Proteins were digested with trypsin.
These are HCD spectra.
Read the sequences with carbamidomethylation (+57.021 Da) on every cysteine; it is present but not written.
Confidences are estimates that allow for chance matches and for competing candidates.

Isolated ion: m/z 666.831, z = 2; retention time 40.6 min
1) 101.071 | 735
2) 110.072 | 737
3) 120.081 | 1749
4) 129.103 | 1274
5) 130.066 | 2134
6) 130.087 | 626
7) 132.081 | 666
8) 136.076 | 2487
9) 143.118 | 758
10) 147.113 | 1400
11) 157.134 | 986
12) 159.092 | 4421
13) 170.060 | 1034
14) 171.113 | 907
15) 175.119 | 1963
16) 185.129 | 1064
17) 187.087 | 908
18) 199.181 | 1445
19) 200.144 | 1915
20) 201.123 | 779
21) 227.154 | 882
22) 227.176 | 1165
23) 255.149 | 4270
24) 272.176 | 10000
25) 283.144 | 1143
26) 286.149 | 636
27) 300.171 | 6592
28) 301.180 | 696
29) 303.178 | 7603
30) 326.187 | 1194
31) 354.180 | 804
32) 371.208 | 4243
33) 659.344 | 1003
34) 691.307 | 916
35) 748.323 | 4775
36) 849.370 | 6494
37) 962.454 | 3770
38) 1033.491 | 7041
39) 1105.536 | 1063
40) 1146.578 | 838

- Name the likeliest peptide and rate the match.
  WLALTGGSEDQR (very high)

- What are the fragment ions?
  175.119 = y1 | 303.178 = y2 | 691.307 = y6 | 748.323 = y7 | 849.370 = y8 | 962.454 = y9 | 1033.491 = y10 | 1146.578 = y11 | 300.171 = b2 | 371.208 = b3 | 286.149 = y2-NH3 | 272.176 = a2 | 157.134 = LA-CO internal | 185.129 = LA internal | 101.071 = immonium Q | 159.092 = immonium W

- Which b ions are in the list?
  b2 and b3.

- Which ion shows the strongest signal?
  m/z 272.176 = a2; the first 2 residues (WL), charge 1+, minus CO.

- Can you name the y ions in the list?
  y1, y2, y6, y7, y8, y9, y10 and y11.